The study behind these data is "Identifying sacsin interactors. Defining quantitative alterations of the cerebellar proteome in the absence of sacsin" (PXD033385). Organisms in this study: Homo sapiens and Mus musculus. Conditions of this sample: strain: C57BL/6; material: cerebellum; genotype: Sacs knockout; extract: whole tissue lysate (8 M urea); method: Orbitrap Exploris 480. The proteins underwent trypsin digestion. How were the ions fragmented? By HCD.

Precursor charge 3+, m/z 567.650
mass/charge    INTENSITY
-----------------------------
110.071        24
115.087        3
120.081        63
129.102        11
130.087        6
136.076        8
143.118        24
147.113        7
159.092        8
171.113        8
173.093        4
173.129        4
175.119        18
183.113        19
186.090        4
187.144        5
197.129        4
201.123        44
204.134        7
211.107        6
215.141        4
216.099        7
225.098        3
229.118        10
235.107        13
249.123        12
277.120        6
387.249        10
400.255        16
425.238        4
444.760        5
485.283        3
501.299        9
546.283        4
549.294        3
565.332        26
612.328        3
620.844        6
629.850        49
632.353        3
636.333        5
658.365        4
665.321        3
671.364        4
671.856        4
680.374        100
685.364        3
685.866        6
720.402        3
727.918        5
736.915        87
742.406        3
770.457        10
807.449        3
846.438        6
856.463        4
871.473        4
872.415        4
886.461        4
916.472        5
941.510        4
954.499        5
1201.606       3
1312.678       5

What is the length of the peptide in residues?
14 residues long.

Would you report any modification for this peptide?
No, none to report.

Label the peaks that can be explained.
175.119 [y1] | 387.249 [y6++] | 444.760 [y7++] | 501.299 [y8++] | 565.332 [y9++] | 629.850 [y10++] | 680.374 [y11++] | 736.915 [y12++] | 229.118 [b2] | 871.473 [y7-NH3] | 620.844 [y10-H2O++] | 671.364 [y11-H2O++] | 671.856 [y11-NH3++] | 727.918 [y12-H2O++] | 211.107 [b2-H2O] | 425.238 [b4-H2O] | 201.123 [a2] | 187.144 [int. LT-CO] | 197.129 [int. LT-H2O] | 215.141 [int. LT]

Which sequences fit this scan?
EVLTEQLDRVMLVR (confidence 99%)

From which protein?
Solute carrier family 12 member 5 (Slc12a5, Q91V14, Mus musculus), residues 1114 to 1127.